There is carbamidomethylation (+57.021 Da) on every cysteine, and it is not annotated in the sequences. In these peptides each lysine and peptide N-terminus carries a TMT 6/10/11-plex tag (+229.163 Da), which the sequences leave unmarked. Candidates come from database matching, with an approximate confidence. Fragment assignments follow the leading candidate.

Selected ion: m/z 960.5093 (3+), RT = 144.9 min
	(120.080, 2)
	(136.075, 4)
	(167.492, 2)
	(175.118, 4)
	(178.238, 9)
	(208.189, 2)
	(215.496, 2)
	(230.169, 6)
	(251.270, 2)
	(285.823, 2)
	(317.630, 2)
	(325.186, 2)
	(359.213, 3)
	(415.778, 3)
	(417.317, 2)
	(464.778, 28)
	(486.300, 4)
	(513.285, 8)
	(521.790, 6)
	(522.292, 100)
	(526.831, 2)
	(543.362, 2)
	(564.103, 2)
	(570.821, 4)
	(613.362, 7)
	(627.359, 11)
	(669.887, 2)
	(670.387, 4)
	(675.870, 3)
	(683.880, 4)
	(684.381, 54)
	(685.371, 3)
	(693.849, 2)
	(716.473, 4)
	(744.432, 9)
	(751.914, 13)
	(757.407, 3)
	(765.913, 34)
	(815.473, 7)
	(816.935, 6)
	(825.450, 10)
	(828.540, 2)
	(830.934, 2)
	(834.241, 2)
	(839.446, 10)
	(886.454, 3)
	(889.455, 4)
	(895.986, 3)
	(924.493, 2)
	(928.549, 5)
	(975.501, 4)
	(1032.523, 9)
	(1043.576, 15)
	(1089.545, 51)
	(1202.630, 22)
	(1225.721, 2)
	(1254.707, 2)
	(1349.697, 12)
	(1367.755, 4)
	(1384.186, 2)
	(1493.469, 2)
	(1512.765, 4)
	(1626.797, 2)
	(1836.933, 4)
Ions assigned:
- 175.12: y(1)
- 744.43: y(8)
- 815.47: y(9)
- 975.50: y(10)
- 1032.52: y(11)
- 1089.55: y(12)
- 1202.63: y(13)
- 1349.70: y(14)
- 1512.77: y(15)
- 1626.80: y(16)
- 1836.93: y(18)
- 359.21: b(1)
- 716.47: b(2)
- 928.55: b(4)
- 464.78: b(4)^2
- 1043.58: b(5)
- 522.29: b(5)^2
- 570.82: b(6)^2
- 627.36: b(7)^2
- 1367.76: b(8)
- 684.38: b(8)^2
- 765.91: b(9)^2
- 839.45: b(10)^2
- 895.99: b(11)^2
- 924.49: b(12)^2
- 613.36: y(6)-17
- 670.39: y(7)-17
- 513.29: b(5)-18^2
- 675.87: b(8)-17^2
- 830.93: b(10)-17^2
- 325.19: PLN internal
- 685.37: KPDD internal
- 120.08: immonium F
- 136.08: immonium Y
- 230.17: cleaved tag
Likeliest peptide: EKPDDPLNYFIGGCAGGLTLGAR (99%)
Elemental formula: C122[13C]8H205N31[15N]2O38S; Calculated monoisotopic mass: 2878.5053 Da; Error: +0.3 ppm; Matched intensity: 82%; Bond coverage: 15 of 22; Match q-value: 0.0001; Source protein: NADH dehydrogenase [ubiquinone] 1 alpha subcomplex subunit 11 (TAFA5, A0ABI7ZVF5); Position in protein: 169-191; Observed mass: 2878.506 Da; Order not shown by the fragments: P3-D4, G16-A22

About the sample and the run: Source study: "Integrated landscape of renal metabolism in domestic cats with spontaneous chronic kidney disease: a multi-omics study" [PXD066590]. The material is from Felis catus. Recorded for this sample: material: kidney medulla. The proteins had been digested by trypsin. Mass spectrometer used: Orbitrap Fusion Lumos.